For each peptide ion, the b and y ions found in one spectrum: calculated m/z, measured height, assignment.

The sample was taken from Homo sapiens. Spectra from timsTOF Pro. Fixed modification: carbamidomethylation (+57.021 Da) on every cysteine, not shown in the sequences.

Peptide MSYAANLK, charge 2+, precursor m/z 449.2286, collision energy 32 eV
m=260.20 i=100 y2+
m=374.24 i=54 y3+
m=445.28 i=53 y4+
m=516.31 i=65 y5+
m=679.38 i=17 y6+
m=766.41 i=82 y7+

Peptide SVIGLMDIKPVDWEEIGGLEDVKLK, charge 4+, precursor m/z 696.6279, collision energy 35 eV
m=388.29 i=44 y3+
m=479.78 i=100 y9++
m=602.39 i=46 y5+
m=716.36 i=64 b7+
m=731.43 i=58 y6+
m=829.45 i=34 b8+
m=901.54 i=48 y8+
m=913.98 i=82 y16++
m=958.56 i=92 y9+
m=1071.64 i=67 y10+
m=1157.60 i=62 y20++

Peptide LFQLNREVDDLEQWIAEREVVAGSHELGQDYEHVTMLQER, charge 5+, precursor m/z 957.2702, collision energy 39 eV
m=653.32 i=64 y10++
m=676.34 i=41 y5+
m=777.39 i=59 y6+
m=800.90 i=72 b13++
m=803.37 i=90 y13++
m=876.46 i=100 y7+
m=893.94 i=95 b14++
m=1100.51 i=71 y19++
m=1142.56 i=55 y9+
m=1150.04 i=44 y20++
m=1199.58 i=7 y21++
m=1242.63 i=48 b20++

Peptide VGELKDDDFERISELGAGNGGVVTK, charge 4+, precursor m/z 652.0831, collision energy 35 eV
m=286.14 i=57 b3+
m=399.22 i=50 b4+
m=503.32 i=93 y5+
m=560.34 i=51 y6+
m=652.81 i=43 b11++
m=709.35 i=59 b12++
m=731.40 i=9 y8+
m=752.87 i=71 b13++
m=817.39 i=70 b14++
m=859.46 i=41 y10+
m=902.44 i=100 b16++
m=1148.51 i=58 b10+

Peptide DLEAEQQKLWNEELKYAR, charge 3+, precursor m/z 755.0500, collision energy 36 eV
m=358.16 i=41 b3+
m=409.22 i=26 y3+
m=429.20 i=32 b4+
m=454.75 i=68 y7++
m=511.77 i=100 y8++
m=537.31 i=37 y4+
m=650.40 i=45 y5+
m=725.40 i=56 y11++
m=779.44 i=30 y6+
m=789.43 i=49 y12++
m=853.45 i=84 y13++
m=908.48 i=32 y7+
m=917.98 i=64 y14++
m=953.49 i=49 y15++
m=1018.02 i=62 y16++
m=1022.53 i=33 y8+
m=1055.54 i=32 b9+
m=1208.61 i=34 y9+
m=1321.69 i=21 y10+
m=1484.70 i=64 b12+

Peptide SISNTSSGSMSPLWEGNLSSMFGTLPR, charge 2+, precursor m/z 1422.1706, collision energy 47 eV
m=385.26 i=88 y3+
m=486.30 i=74 y4+
m=543.32 i=100 y5+
m=995.50 i=77 y9+
m=1039.44 i=11 b11+
m=1435.65 i=58 b14+
m=1594.77 i=10 y14+